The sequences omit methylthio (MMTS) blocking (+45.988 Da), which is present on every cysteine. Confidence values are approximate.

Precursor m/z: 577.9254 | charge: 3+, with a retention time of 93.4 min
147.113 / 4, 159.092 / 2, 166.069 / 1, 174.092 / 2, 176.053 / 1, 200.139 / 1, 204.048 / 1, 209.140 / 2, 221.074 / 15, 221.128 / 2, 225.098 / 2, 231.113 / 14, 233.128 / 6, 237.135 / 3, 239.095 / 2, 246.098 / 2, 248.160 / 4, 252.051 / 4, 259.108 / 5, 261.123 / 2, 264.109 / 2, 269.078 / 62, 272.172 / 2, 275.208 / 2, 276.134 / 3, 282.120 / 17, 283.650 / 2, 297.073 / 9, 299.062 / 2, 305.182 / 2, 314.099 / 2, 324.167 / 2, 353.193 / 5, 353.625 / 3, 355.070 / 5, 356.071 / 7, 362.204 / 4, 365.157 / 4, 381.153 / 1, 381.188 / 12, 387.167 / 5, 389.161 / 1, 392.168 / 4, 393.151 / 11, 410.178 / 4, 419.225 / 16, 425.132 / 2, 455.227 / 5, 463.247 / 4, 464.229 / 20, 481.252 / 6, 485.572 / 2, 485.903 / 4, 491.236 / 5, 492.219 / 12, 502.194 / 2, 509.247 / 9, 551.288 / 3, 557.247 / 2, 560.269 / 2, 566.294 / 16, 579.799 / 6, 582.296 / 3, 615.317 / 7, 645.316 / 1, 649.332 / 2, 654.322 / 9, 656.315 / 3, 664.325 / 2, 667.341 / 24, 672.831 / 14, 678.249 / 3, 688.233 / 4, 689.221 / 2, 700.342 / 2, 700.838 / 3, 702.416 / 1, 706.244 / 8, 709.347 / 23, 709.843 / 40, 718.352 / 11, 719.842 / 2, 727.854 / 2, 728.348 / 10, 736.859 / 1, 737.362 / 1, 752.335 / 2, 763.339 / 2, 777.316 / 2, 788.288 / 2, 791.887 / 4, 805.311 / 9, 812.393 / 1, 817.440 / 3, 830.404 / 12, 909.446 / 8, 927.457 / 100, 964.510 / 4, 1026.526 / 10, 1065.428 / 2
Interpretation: CFQGSHVPYTFGGGTK
Posterior probability: 99%
Modified residues: only the fixed ones
Calculated mass: 1730.7545 Da
Backbone bonds with an ion: 14 of 15
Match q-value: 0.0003
Neutral mass: 1730.754 Da
Peptide ends: one end was not made by the enzyme
Residues whose order the peaks leave open: G4-S5
Assigned peaks: [(147.113, "y1"), (209.140, "int HV-CO"), (225.098, "int SH"), (233.128, "int PY-CO"), (237.135, "int HV"), (248.160, "y2"), (261.123, "int PY"), (264.109, "int GSH-H2O"), (269.078, "a2"), (276.134, "int FQ"), (282.120, "int GSH"), (283.650, "y6^2+"), (297.073, "b2"), (305.182, "y3"), (324.167, "int SHV"), (353.625, "b6^2+"), (362.204, "y4"), (381.188, "int GSHV"), (410.178, "int QGSH"), (419.225, "y5"), (425.132, "b3"), (455.227, "y9-H2O^2+"), (464.229, "y9^2+"), (566.294, "y6"), (582.296, "y11^2+"), (645.316, "y13-H2O^2+"), (649.332, "y7-H2O"), (654.322, "y13^2+"), (667.341, "y7"), (678.249, "a6"), (688.233, "b6-H2O"), (689.221, "b6-NH3"), (706.244, "b6"), (709.347, "y14-H2O^2+"), (709.843, "y14-NH3^2+"), (718.352, "y14^2+"), (777.316, "a7"), (788.288, "b7-NH3"), (791.887, "y15^2+"), (805.311, "b7"), (812.393, "y8-H2O"), (830.404, "y8"), (909.446, "y9-H2O"), (927.457, "y9"), (1026.526, "y10"), (1065.428, "b9")]

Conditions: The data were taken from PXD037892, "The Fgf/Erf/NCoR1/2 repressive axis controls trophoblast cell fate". The sample was obtained from Mus musculus. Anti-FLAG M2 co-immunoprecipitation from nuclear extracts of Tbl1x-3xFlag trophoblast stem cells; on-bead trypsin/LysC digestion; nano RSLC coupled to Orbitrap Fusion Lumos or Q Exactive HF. The sample: strain: TSGFP trophoblast stem cell line; material: trophoblast stem cells; genotype: Tbl1x-3xFlag overexpression; treatment: PD0325901; dose: 3 µM; extract: anti-FLAG co-immunoprecipitation of nuclear extract, on-bead digest; method: Orbitrap Fusion Lumos. Digestion protease: trypsin. Fragmentation = HCD.